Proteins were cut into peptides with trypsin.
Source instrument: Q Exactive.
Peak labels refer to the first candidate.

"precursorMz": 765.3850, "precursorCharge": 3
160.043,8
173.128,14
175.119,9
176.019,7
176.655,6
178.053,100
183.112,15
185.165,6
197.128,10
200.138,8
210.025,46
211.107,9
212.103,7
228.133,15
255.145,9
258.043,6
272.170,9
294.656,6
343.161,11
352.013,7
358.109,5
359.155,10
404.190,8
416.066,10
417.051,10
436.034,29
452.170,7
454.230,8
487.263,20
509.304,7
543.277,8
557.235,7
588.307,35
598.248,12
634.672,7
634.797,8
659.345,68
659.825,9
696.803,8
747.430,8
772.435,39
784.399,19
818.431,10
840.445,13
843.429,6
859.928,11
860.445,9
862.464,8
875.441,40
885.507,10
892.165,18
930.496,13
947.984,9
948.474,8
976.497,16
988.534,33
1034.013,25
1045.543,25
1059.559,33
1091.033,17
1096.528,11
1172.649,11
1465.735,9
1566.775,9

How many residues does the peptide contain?
21 residues in total.

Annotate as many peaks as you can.
y1 175.12
a2 200.14
b2-NH3 211.11
b2 228.13
y2-NH3 255.15
y2 272.17
y6(2+) 294.66
b3 343.16
y5 487.26
y6 588.31
b6-NH3 598.25
y7 659.35
b12-NH3(2+) 696.80
y8 772.44
y15(2+) 840.45
y9 885.51
y17(2+) 947.98
y18(2+) 976.50
y19(2+) 1034.01
y10 1045.54
y20(2+) 1091.03
y13 1465.74
y14 1566.78

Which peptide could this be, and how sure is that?
1) LNDGSQITYEKC(cam)LIATGGTPR (0.99)
Looks chimeric with: ASAELALGENSEVLK (2+), giving b4 359.16, b6 543.28, y8 875.44, y9 988.53, y10 1059.56, y11 1172.65